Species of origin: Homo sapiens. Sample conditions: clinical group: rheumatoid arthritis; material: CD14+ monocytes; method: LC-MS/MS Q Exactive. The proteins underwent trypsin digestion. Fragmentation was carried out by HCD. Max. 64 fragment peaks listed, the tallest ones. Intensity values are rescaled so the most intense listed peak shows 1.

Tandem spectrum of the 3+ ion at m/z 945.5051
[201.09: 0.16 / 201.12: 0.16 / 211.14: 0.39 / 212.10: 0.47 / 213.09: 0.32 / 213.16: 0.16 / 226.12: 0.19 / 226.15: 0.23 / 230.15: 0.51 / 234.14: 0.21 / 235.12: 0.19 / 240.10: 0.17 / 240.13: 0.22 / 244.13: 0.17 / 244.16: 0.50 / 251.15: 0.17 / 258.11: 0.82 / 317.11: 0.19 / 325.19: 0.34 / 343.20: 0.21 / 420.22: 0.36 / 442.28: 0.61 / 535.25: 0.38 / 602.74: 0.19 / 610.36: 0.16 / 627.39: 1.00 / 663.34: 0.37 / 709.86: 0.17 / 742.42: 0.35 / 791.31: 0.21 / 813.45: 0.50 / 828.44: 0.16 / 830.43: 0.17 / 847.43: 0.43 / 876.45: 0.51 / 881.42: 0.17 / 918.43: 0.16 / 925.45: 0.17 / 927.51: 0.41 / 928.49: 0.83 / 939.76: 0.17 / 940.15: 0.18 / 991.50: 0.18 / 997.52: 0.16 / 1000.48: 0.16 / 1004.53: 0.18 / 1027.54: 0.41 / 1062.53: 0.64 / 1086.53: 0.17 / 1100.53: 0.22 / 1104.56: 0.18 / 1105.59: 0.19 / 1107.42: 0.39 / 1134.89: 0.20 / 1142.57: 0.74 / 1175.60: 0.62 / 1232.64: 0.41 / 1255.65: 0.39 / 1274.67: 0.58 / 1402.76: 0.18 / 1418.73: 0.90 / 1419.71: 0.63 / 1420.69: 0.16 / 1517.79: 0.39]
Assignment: EAGITEKVVFEQTKVIADNVKDWSK
Assignment confidence: secure, 99%
Modifications: none; Chemical formula: C127H204N32O41; Calculated monoisotopic mass: 2833.4862 Da; Organism: Homo sapiens
Ions assigned: 234.14 is y2 | 420.22 is y3 | 535.25 is y4 | 663.34 is y5 | 876.45 is y7 | 1062.53 is y9 | 1175.60 is y10 | 1274.67 is y11 | 1402.76 is y12 | 1232.64 is y21++ | 201.09 is b2 | 258.11 is b3 | 828.44 is b8 | 927.51 is b9 | 240.10 is b3-H2O | 343.20 is VKD internal